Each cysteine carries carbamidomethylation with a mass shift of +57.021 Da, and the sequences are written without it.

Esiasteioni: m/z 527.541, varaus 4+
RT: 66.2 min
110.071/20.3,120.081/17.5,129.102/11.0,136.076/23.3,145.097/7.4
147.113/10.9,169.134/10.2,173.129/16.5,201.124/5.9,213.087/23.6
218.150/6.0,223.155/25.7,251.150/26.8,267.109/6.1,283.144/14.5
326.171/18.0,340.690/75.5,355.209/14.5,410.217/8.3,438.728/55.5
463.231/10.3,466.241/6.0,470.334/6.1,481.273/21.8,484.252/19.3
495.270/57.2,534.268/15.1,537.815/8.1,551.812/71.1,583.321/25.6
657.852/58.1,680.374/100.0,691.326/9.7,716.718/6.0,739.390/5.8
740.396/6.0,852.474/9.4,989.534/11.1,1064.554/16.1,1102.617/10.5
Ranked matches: {"HIFNLGHGILPDIPVEHAK": "very high"}
Elemental formula: C98H151N27O25 | Calculated mass: 2106.1374 Da | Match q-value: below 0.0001
Marked peaks:
m/z 110.07: immonium H
m/z 120.08: immonium F
m/z 129.10: y(1)-18
m/z 147.11: y(1)
m/z 201.12: y(2)-17
m/z 213.09: int PD
m/z 218.15: y(2)
m/z 223.16: a(2)
m/z 251.15: b(2)
m/z 267.11: int EH
m/z 326.17: int LPD
m/z 340.69: y(6)^2
m/z 355.21: y(3)
m/z 410.22: b(7)^2
m/z 438.73: b(8)^2
m/z 463.23: int PVEH
m/z 466.24: y(4)-18
m/z 484.25: y(4)
m/z 495.27: b(9)^2
m/z 534.27: int PVEHA
m/z 551.81: b(10)^2
m/z 583.32: y(5)
m/z 657.85: b(12)^2
m/z 680.37: y(6)
m/z 989.53: b(9)
m/z 1102.62: b(10)

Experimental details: The study's record names Sulfurospirillum multivorans and Sulfurospirillum cavolei NBRC 109482. Conditions of this sample: material: cells; extract: crude extract, short SDS gel cleanup. Digest: trypsin. Fragmentation: HCD; instrument: Orbitrap Fusion.